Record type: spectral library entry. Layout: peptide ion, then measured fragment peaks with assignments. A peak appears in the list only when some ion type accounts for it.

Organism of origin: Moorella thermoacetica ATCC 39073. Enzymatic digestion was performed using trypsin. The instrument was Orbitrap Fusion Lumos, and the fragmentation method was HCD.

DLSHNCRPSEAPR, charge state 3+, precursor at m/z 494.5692
(175.12 23) = y1+
(201.12 100) = a2+
(229.12 17) = b2+
(255.15 11) = y2-NH3+
(343.21 14) = y3+
(389.52 28) = y10+++
(389.86 31) = y10+++ isotope
(418.53 19) = y11+++
(418.87 22) = y11+++ isotope
(458.23 11) = y8++
(515.25 55) = y9++
(583.78 33) = y10++
(618.30 9) = y11-H2O++
(618.79 14) = y11-NH3++
(627.29 87) = y11++
(656.33 23) = y6+
ID confidence: 99%

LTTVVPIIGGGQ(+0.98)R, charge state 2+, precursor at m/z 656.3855
(173.13 5) = TV-CO internal
(175.12 11) = y1+
(183.11 2) = TV-H2O internal
(183.15 4) = PI-CO internal
(187.14 4) = a2+
(197.13 4) = b2-H2O+
(201.12 7) = TV internal
(211.14 4) = PI internal
(215.14 6) = b2+
(244.09 2) = GGQ(+0.98) internal
(284.16 5) = TTV-H2O internal
(298.18 14) = b3-H2O+
(302.17 2) = TTV internal
(387.26 3) = a4+
(397.25 16) = b4-H2O+
(399.73 5) = y8++
(401.24 3) = TTVV internal
(415.26 7) = b4+
(475.23 5) = y5+
(496.31 3) = b5-H2O+
(588.31 5) = y6+
(781.42 2) = y8-NH3+
(798.45 100) = y8+
(897.52 21) = y9+
(996.59 5) = y10+
(1097.64 8) = y11+
ID confidence: 95%

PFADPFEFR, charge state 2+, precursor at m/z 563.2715
(120.08 15) = F immonium
(175.12 16) = y1+
(217.13 44) = a2+
(245.13 20) = b2+
(316.17 7) = b3+
(322.19 11) = y2+
(431.19 11) = b4+
(695.35 100) = y5+
(810.38 12) = y6+
(881.41 35) = y7+
(1028.48 28) = y8+
ID confidence: 99%

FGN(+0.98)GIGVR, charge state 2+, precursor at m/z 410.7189
(120.08 99) = F immonium
(129.10 2) = GV-CO internal
(143.12 4) = GI-CO internal
(145.06 2) = GN(+0.98)-CO internal
(157.10 3) = GV internal
(158.09 5) = y1-NH3+
(171.11 1) = GI internal
(173.06 1) = GN(+0.98) internal
(175.12 15) = y1+
(177.10 17) = a2+
(205.10 12) = b2+
(228.13 1) = GIG internal
(230.08 2) = GN(+0.98)G internal
(257.16 2) = y2-NH3+
(274.19 2) = y2+
(314.18 7) = y3-NH3+
(331.21 18) = y3+
(343.16 2) = GN(+0.98)GI internal
(427.27 1) = y4-NH3+
(444.29 7) = y4+
(484.28 2) = y5-NH3+
(501.31 52) = y5+
(599.31 6) = y6-NH3+
(616.34 41) = y6+
(656.34 6) = y7-NH3+
(673.36 100) = y7+
ID confidence: 99%

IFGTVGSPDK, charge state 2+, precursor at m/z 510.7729
(120.08 34) = F immonium
(129.10 25) = y1-H2O+
(147.11 11) = y1+
(233.17 65) = a2+
(261.16 14) = b2+
(359.19 48) = y3+
(446.23 10) = y4+
(503.25 26) = y5+
(602.31 20) = y6+
(703.37 11) = y7+
(742.38 18) = y8-H2O+
(760.39 100) = y8+
(907.45 51) = y9+
ID confidence: 99%